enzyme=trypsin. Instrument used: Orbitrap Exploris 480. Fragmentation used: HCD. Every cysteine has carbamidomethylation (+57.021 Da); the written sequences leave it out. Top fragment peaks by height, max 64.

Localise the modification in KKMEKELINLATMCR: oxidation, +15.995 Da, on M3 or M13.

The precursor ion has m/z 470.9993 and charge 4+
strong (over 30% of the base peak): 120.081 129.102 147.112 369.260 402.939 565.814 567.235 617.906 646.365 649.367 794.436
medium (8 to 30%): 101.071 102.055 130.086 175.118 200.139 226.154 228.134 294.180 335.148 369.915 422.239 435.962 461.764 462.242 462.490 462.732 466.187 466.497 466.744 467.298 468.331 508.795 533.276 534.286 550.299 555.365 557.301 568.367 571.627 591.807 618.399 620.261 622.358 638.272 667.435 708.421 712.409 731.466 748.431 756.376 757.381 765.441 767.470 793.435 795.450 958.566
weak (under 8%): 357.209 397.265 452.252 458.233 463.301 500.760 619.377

Fits M3, not M13: b4 at 533.276, b9²⁺ at 565.814 and y4 at 567.235. The modification is placed on M3, which gives KKM[Oxidation]EKELINLATMCR.

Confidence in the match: 99%
Annotated peaks: 175.12 y1 | 335.15 y2 | 466.19 y3 | 567.24 y4 | 638.27 y5 | 129.10 b2²⁺ | 533.28 b4 | 452.25 b7²⁺ | 508.80 b8²⁺ | 565.81 b9²⁺ | 622.36 b10²⁺ | 620.26 y5-H2O | 557.30 b9-NH3²⁺ | 649.37 b11-NH3²⁺ | 466.50 parent-H2O⁴⁺ | 466.74 parent-NH3⁴⁺ | 102.06 imm(E)
Likely also present: RLVVSKNKPLVVQFQK (4+, m/z 471.54): 147.11 y1 | 369.26 b3 | 422.24 y3 | 468.33 b4 | 550.30 y4 | 748.43 y6 | 958.57 y8